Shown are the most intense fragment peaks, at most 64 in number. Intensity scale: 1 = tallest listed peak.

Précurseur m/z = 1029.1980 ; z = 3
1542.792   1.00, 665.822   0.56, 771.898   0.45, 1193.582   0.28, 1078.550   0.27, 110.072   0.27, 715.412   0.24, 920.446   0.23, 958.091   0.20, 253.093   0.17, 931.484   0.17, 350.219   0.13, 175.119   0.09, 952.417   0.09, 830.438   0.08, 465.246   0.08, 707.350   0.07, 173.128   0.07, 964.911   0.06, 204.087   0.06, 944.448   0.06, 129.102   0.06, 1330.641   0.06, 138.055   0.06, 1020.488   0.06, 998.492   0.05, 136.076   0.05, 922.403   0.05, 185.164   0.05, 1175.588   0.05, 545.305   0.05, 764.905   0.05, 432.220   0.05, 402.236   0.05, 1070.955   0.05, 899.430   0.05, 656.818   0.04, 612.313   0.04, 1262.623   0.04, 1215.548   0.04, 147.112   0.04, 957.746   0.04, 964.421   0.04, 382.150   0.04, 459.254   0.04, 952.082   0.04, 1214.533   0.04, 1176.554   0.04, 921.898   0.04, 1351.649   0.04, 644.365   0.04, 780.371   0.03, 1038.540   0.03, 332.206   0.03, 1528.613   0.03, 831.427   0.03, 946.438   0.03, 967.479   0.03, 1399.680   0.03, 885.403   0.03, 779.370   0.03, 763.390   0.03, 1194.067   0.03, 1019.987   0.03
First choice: (+42.01)-TPDGQRFRRAC(+57.02)RLVHDFTDAVIQER
How sure: 90%
Not ruled out: nothing close
Modifications: acetylation on the N-terminus and carbamidomethylation on C11
Calculated monoisotopic mass: 3084.5424 Da
Matched intensity: 64%
Bond coverage: 11 of 24
Precursor neutral mass: 3084.572 Da
Fragment assignments:
ion	m/z
y1	175.119
y3	432.220
y4	545.305
y5	644.365
y6	715.412
y7	830.438
y8	931.484
y9	1078.550
y10	1193.582
y11	1330.641
y11(2+)	665.822
y13	1542.792
y13(2+)	771.898
y10-17	1176.554
y11-18(2+)	656.818
b12-18(2+)	763.390
b21-17(2+)	1262.623
int(HD)	253.093
int(LVH)	350.219
int(LVHD)	465.246
immonium H	110.072

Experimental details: This one is from Homo sapiens. Conditions of this sample: material: liver tissue; method: LC-MS/MS, Q Exactive HF. Fragmentation | HCD.